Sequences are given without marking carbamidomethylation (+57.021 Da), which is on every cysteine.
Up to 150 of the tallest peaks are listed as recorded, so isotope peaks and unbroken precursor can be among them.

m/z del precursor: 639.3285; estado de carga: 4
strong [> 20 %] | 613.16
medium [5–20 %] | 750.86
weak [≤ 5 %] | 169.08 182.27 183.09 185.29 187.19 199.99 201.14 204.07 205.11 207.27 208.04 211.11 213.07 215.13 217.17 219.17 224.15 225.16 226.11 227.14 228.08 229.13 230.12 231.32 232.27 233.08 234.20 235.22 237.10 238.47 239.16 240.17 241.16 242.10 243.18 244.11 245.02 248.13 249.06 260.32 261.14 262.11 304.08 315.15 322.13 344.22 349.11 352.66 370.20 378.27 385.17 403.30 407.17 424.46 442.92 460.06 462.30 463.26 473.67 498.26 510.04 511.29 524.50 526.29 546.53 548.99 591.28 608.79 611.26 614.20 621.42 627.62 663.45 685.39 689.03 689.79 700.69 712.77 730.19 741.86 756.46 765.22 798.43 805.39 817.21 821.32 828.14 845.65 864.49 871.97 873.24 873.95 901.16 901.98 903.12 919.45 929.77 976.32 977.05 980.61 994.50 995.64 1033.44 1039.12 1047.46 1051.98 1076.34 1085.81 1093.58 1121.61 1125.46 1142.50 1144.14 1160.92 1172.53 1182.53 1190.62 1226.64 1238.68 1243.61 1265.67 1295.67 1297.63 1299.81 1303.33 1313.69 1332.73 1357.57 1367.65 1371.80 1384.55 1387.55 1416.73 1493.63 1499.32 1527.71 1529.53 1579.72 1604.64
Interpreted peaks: nothing assigned
Putative peptide: no reliable match

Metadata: This sample is of Homo sapiens origin. Recorded for this sample: strain: 293T; material: cell lysate; extract: streptavidin affinity purification. Digestion: trypsin. The mass spectrometer used for acquisition was LTQ Orbitrap Velos. MS2 resolution: low (0.5 m/z tolerance).